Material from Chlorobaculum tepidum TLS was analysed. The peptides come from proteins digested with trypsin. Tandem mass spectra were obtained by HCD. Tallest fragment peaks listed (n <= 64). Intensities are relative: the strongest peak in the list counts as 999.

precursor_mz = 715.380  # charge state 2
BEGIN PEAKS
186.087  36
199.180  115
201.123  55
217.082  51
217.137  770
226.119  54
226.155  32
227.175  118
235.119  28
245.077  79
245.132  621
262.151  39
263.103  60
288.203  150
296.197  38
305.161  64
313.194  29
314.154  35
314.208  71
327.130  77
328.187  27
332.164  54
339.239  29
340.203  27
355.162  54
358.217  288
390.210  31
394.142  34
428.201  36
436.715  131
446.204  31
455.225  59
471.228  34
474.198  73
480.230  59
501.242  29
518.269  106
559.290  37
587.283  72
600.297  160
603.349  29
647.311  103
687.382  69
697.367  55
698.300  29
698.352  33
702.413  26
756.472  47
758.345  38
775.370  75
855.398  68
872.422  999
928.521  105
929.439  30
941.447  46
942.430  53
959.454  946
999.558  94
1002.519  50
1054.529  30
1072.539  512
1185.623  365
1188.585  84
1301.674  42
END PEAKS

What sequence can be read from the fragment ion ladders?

Precursor m/z 715.380 at 2+ works out to 1428.745 Da neutral mass.

Beginning at water plus a proton (19.018), read the y ions from the C-terminus:
y2 262.151: +243.133 = a gap consistent with D + K, or R + S
y3 390.210: +128.059 = Q
y4 518.269: +128.059 = Q
y5 647.311: +129.042 = E
y6 775.370: +128.059 = Q
y7 872.422: +97.052 = P
y8 959.454: +87.032 = S
y9 1072.539: +113.085 = L/I
y10 1185.623: +113.084 = L/I
The gap from the last y ion to the whole peptide (MH+) is 244.13, which corresponds to a gap consistent with F + P, or L/I + M

The b ions, taken from the N-terminus, build up from a proton (1.007):
b2 245.132: +244.125 = a gap consistent with F + P, or L/I + M
b3 358.217: +113.085 = L/I

Combined: <gap 244.125>LLSPQEQQ<gap 243.133>. These steps give only the mass of each gap. Read L as L or I.

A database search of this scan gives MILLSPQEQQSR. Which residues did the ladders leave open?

MI accounts for the 244.125 gap (calc. 244.125).
SR accounts for the 243.133 gap (calc. 243.133).
Peptide mass: 1428.739 Da (calculated).

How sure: 99%
Peaks accounted for:
y2	262.15
y3	390.21
y4	518.27
y5	647.31
y6	775.37
y7	872.42
y7++	436.72
y8	959.45
y8++	480.23
y9	1072.54
y10	1185.62
b2	245.13
b3	358.22
y4-NH3	501.24
y6-NH3	758.35
y7-NH3	855.40
y7-NH3++	428.20
y8-H2O	941.45
y8-NH3	942.43
y8-H2O++	471.23
y9-H2O	1054.53
b3-H2O	340.20
a2	217.14
IL-CO internal	199.18
LS internal	201.12
PQ internal	226.12
IL internal	227.18
LLS-H2O internal	296.20
LLS internal	314.21
PQE internal	355.16